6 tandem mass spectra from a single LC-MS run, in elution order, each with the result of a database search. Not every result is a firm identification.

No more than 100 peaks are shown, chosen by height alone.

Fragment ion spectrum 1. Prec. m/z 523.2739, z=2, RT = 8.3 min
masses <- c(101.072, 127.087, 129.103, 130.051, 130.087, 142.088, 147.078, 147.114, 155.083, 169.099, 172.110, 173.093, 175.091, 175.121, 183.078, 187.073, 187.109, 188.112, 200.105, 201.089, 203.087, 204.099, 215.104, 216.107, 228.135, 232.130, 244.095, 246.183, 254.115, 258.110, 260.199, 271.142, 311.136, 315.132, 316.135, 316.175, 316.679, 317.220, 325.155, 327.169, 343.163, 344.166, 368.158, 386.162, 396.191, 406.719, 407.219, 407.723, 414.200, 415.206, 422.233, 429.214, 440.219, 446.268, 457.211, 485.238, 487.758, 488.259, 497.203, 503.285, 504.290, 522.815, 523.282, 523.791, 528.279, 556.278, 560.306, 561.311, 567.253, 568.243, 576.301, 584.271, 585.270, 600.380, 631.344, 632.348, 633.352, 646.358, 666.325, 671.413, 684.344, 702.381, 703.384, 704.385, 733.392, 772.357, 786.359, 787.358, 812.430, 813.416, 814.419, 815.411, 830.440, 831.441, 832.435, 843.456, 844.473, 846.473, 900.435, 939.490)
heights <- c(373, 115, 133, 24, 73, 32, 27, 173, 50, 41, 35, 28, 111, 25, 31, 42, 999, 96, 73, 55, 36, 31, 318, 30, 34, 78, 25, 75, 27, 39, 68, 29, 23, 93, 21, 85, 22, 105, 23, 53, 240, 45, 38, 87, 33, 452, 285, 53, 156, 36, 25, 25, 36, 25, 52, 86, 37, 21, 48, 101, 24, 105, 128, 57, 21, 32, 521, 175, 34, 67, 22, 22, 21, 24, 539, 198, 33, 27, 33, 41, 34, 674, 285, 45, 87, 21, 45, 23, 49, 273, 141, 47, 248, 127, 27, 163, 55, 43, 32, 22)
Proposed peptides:
* DVQAAGGEAVK with an M+1 precursor | high, 99%
Annotated peaks: immonium Q (101.07) | y1-H2O (129.10) | y1-NH3 (130.09) | y1 (147.11) | internal QA-CO (172.11) | internal EA-CO (173.09) | internal EA-H2O (183.08) | internal GE (187.07) | a2 (187.11) | a2 13C (188.11) | internal QA (200.11) | internal EA (201.09) | b2 (215.10) | b2 13C (216.11) | internal VQ (228.14) | internal GGE (244.10) | y2 (246.18) | internal GEA (258.11) | internal QAA (271.14) | internal AGGE (315.13) | internal AGGE 13C (316.14) | y7²⁺ (316.18) | y7²⁺ 13C (316.68) | y3 (317.22) | b3-H2O (325.16) | b3 (343.16) | b3 13C (344.17) | b4-H2O (396.19) | y9-H2O²⁺ (406.72) | y9-H2O²⁺ 13C (407.22) | y9-H2O²⁺ 13C2 (407.72) | b4 (414.20) | b4 13C (415.21) | y4 (446.27) | b5 (485.24) | y5 (503.29) | y5 13C (504.29) | y6 (560.31) | y6 13C (561.31) | y7 (631.34) | y7 13C (632.35) | y7 13C2 (633.35) | y8 (702.38) | y8 13C (703.38) | y8 13C2 (704.39) | y9-H2O (812.43) | y9-NH3 (813.42) | y9-NH3 13C (814.42) | y9 (830.44) | y9 13C (831.44)

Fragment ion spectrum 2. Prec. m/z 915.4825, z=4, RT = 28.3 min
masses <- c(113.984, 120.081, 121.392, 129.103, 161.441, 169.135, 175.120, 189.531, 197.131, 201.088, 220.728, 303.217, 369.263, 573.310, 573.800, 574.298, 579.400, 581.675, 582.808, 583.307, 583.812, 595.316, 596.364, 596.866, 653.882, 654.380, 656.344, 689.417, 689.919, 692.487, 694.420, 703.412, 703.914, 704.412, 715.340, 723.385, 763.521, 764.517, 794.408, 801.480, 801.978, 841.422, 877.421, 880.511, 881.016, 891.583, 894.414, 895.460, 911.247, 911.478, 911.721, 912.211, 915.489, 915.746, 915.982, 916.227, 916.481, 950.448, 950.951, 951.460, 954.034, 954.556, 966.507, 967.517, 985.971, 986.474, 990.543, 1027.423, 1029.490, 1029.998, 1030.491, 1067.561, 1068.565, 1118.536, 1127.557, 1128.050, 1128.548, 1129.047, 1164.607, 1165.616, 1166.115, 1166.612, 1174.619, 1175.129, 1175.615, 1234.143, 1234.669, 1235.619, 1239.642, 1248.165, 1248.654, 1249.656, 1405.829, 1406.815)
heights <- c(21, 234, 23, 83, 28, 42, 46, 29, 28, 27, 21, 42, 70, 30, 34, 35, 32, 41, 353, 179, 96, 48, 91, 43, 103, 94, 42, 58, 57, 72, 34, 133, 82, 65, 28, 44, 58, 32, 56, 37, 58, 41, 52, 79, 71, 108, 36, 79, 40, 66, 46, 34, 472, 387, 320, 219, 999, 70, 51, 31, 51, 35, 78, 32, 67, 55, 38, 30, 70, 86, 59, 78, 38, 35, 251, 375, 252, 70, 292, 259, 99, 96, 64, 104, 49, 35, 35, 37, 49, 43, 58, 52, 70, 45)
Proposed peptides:
* VIRPILAQKGDDVPVSAFAEN(-17.03)GSFPTATAQYEKR | medium, 70%
Annotated peaks: immonium F (120.08) | internal VP-CO (169.14) | y1 (175.12) | internal VP (197.13) | internal AE (201.09) | y2 (303.22) | b3 (369.26) | internal PVSAFA (573.31) | y10-H2O²⁺ (573.80) | y10-NH3²⁺ (574.30) | b5 (579.40) | y10²⁺ (582.81) | y10²⁺ 13C (583.31) | y10²⁺ 13C2 (583.81) | y4 (595.32) | b11²⁺ (596.36) | b11²⁺ 13C (596.87) | b12²⁺ (653.88) | b12²⁺ 13C (654.38) | y11²⁺ (656.34) | b6 (692.49) | b13-H2O²⁺ (694.42) | b13²⁺ (703.41) | b13²⁺ 13C (703.91) | b13²⁺ 13C2 (704.41) | y5 (723.39) | b7 (763.52) | y6 (794.41) | b15²⁺ (801.48) | b15²⁺ 13C (801.98) | b17²⁺ (880.51) | b17²⁺ 13C (881.02) | b8 (891.58) | y7 (895.46) | precursor⁴⁺ (915.49) | precursor⁴⁺ 13C (915.75) | y17²⁺ (950.45) | y17²⁺ 13C (950.95) | y17²⁺ 13C2 (951.46) | b18²⁺ (954.03) | y8 (966.51) | y8 13C (967.52) | y18²⁺ (985.97) | y18²⁺ 13C (986.47) | y19²⁺ (1029.49) | y19²⁺ 13C (1030.00) | y19²⁺ 13C2 (1030.49) | y9 (1067.56) | y9 13C (1068.57) | y21-H2O²⁺ (1118.54) | y21²⁺ (1127.56) | y21²⁺ 13C (1128.05) | y21²⁺ 13C2 (1128.55) | y21²⁺ 13C3 (1129.05) | y10 (1164.61) | y10 13C (1165.62) | y10 13C2 (1166.61) | b23²⁺ (1174.62) | b23²⁺ 13C (1175.13) | b24-NH3²⁺ (1239.64) | b24²⁺ (1248.17) | b13 (1405.83)

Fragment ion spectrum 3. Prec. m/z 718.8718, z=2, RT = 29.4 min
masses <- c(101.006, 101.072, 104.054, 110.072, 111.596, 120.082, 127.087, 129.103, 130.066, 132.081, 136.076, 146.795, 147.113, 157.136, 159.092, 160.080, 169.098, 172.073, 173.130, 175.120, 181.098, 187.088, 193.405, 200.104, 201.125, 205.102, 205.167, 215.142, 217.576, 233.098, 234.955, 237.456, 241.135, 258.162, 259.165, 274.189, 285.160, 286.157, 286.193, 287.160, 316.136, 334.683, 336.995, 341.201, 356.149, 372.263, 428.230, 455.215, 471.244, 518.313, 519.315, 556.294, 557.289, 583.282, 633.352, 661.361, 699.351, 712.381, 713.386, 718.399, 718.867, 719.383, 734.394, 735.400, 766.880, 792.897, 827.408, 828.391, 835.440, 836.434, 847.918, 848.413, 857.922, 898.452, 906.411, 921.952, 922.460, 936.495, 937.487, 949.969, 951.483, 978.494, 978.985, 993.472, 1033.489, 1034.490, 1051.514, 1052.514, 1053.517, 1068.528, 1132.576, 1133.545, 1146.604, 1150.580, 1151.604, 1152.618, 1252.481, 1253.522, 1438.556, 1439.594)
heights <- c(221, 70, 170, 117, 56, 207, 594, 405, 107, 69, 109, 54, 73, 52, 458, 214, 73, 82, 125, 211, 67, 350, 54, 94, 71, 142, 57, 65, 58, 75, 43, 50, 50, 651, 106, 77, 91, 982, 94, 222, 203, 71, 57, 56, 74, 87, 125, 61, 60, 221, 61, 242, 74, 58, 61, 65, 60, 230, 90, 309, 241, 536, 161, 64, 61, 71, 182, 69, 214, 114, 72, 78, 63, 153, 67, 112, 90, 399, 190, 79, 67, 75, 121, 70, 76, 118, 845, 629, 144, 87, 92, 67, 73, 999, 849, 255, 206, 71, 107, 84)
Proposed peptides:
* VWVDTTTDMIVR with an M+1 precursor | high, 99%
Annotated peaks: immonium M (104.05) | immonium W (159.09) | y1 (175.12) | a2 (258.16) | a2 13C (259.17) | y2 (274.19) | b2 (286.16) | b2 13C (287.16) | y4 (518.31) | y4 13C (519.32) | y6 (734.39) | y6 13C (735.40) | y7 (835.44) | y8 (936.50) | y9-NH3 (1034.49) | y9 (1051.51) | y9 13C (1052.51) | y9 13C2 (1053.52) | y10-H2O (1132.58) | y10 (1150.58)

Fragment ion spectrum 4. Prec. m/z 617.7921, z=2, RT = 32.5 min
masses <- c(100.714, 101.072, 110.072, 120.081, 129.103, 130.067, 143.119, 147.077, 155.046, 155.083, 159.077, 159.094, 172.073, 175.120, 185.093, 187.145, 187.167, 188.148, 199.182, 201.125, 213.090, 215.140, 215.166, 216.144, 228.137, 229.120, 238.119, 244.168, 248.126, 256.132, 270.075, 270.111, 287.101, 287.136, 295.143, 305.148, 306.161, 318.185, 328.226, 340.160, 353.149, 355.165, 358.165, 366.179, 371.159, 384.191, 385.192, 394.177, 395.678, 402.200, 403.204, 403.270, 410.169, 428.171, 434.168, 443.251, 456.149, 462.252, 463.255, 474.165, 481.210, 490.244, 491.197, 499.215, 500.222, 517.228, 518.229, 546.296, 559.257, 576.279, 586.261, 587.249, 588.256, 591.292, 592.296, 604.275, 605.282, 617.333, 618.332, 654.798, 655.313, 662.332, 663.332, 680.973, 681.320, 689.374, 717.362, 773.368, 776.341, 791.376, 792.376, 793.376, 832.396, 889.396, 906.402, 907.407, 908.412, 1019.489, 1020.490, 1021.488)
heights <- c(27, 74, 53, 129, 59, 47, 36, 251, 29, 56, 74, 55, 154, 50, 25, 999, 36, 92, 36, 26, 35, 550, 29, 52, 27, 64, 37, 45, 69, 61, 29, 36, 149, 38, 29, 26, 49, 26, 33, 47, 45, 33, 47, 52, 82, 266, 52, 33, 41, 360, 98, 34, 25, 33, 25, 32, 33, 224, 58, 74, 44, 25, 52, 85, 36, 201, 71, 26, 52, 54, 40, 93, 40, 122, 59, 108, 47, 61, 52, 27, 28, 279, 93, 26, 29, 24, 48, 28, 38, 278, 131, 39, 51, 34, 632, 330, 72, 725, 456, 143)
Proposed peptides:
* NGDFGLIDPGTGA with an M+1 precursor | fairly high, 90%
Annotated peaks: immonium F (120.08) | y2 (147.08) | b2-NH3 (155.05) | b2 (172.07) | internal PGT-H2O (238.12) | y3 (248.13) | internal PGT (256.13) | b3-NH3 (270.08) | internal DPG (270.11) | b3 (287.10) | y4-H2O (287.14) | y4 (305.15) | internal FGL (318.19) | internal DPGT (371.16) | y5-H2O (384.19) | y5-H2O 13C (385.19) | y5 (402.20) | y5 13C (403.20) | b4 (434.17) | b5-NH3 (474.17) | b5 (491.20) | y6-H2O (499.22) | y6-H2O 13C (500.22) | y6 (517.23) | y6 13C (518.23) | a6 (576.28) | b6-H2O (586.26) | b6-NH3 (587.25) | b6-NH3 13C (588.26) | b6 (604.28) | b6 13C (605.28) | b7 (717.36) | b8 (832.40)

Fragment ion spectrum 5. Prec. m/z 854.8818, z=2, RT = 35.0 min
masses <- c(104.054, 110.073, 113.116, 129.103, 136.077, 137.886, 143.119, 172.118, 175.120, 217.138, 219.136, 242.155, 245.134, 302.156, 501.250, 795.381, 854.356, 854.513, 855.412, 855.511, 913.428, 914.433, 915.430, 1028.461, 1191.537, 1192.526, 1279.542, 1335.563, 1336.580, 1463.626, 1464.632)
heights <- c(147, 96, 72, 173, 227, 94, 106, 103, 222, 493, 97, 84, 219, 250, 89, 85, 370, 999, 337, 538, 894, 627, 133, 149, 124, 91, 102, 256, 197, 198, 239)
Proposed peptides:
* MLGAGSYDPWEYYR with an M+1 precursor | high, 99%
Annotated peaks: immonium M (104.05) | immonium Y (136.08) | y1 (175.12) | a2 (217.14) | b2 (245.13) | b3 (302.16) | y3 (501.25) | y6 (913.43) | y6 13C (914.43) | y6 13C2 (915.43) | y7 (1028.46) | y10 (1335.56) | y12 (1463.63) | y12 13C (1464.63)

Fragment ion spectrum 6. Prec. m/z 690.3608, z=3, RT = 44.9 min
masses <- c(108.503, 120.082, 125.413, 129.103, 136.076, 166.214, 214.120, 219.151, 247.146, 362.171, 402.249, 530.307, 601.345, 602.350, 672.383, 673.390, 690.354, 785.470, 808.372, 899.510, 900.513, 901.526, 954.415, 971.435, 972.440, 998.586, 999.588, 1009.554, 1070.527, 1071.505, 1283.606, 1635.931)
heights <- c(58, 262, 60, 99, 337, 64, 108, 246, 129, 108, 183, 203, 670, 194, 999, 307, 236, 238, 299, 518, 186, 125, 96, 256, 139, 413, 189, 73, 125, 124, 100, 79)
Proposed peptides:
* VFDAGGFNYVVNLAAQAGVR with an M+1 precursor | high, 99%
Annotated peaks: immonium F (120.08) | immonium Y (136.08) | internal VN (214.12) | a2 (219.15) | b2 (247.15) | b3 (362.17) | y4 (402.25) | y5 (530.31) | y6 (601.35) | y6 13C (602.35) | y7 (672.38) | y7 13C (673.39) | y8 (785.47) | b8 (808.37) | y9 (899.51) | y9 13C (900.51) | b9-NH3 (954.42) | b9 (971.44) | b9 13C (972.44) | y10 (998.59) | y10 13C (999.59) | b12 (1283.61)

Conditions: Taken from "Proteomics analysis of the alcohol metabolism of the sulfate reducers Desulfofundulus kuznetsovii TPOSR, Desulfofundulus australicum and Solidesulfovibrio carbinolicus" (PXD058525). Sample details: material: cells; genotype: wild type; treatment: electron donor: ethanol; dose: 20 mM; medium: sulfate basal medium with cobalt and vitamin B12; time: mid-exponential phase. Digestion protease: trypsin. Instrument: Orbitrap Exploris 480 (fragmentation by HCD).